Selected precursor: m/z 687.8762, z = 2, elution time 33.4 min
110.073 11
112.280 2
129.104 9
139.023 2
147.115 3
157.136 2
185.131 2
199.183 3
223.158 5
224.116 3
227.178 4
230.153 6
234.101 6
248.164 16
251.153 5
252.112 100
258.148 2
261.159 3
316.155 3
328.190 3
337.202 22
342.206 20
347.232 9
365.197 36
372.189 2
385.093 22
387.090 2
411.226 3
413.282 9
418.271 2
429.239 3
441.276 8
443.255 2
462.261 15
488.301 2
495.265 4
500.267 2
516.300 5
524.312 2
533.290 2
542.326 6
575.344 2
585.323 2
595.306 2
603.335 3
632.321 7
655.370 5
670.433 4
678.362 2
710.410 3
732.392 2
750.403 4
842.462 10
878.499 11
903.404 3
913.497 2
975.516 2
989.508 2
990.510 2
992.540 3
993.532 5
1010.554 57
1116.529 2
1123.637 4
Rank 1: GGHIPAPIHSFKN
Conf.: 99%
Modifications: none
Molecular formula: C63H95N19O16
Calculated mass: 1373.7204 Da
Error: +12.7 ppm
Matched intensity: 59%
Cleavages seen: 7 of 12
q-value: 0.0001
Measured neutral mass: 1373.738 Da
Explained peaks: 261.159 -> y2; 495.265 -> y4; 632.321 -> y5; 842.462 -> y7; 913.497 -> y8; 1010.554 -> y9; 1123.637 -> y10; 252.112 -> b3; 365.197 -> b4; 533.290 -> b6; 992.540 -> y9-H2O; 993.532 -> y9-NH3; 234.101 -> b3-H2O; 224.116 -> a3; 337.202 -> a4; 223.158 -> HI-CO internal; 251.153 -> HI internal; 500.267 -> HSFK internal; 516.300 -> PAPIH internal; 603.335 -> PAPIHS internal; 710.410 -> PIHSFK internal; 110.073 -> immonium H

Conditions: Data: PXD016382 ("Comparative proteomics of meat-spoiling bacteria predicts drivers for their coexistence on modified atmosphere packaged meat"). Sample details: material: bacterial cells; medium: meat simulation medium; time: exponential growth phase. The protein sample was treated with trypsin for digestion. Fragment spectra were generated by HCD and measured on Q Exactive HF-X.